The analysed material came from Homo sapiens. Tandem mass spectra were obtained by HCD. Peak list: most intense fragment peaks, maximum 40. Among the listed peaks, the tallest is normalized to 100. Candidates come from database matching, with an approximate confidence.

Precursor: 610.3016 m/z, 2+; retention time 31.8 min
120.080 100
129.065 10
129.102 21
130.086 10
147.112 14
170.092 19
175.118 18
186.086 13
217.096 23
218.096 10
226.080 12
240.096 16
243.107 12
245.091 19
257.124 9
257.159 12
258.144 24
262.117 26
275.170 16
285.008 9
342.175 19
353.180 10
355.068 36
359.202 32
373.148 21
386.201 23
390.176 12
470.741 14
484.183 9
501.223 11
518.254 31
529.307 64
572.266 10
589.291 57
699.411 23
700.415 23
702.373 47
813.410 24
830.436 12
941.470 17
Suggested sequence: FNQQLANEQK (prob. 99%)
Modifications: none | Molecular formula: C52H82N16O18 | Theoretical neutral mass: 1218.5993 Da | Error: -8.7 ppm | Share of listed intensity explained: 62% | Source protein: RIB43A-like with coiled-coils protein 1 (RIBC1, Q8N443) | Residues: 342-351 | Organism: Homo sapiens | Precursor neutral mass: 1218.589 Da | Stretches of unproven order: F1-N2, N7-E8
Interpreted peaks: 120.080: imm. F, 589.291: y5, 702.373: y6, 518.254: y4, 262.117: b2, 813.410: y7-NH3, 258.144: y2-NH3, 386.201: y3-H2O, 129.102: y1-H2O, 373.148: b3-NH3, 245.091: b2-NH3, 941.470: y8-NH3, 275.170: y2, 470.741: y8-H2O 2+, 147.112: y1, 186.086: AN internal, 243.107: NQ internal, 830.436: y7, 257.159: y2-H2O, 390.176: b3, 501.223: y4-NH3, 572.266: y5-NH3, 130.086: y1-NH3, 257.124: QQ internal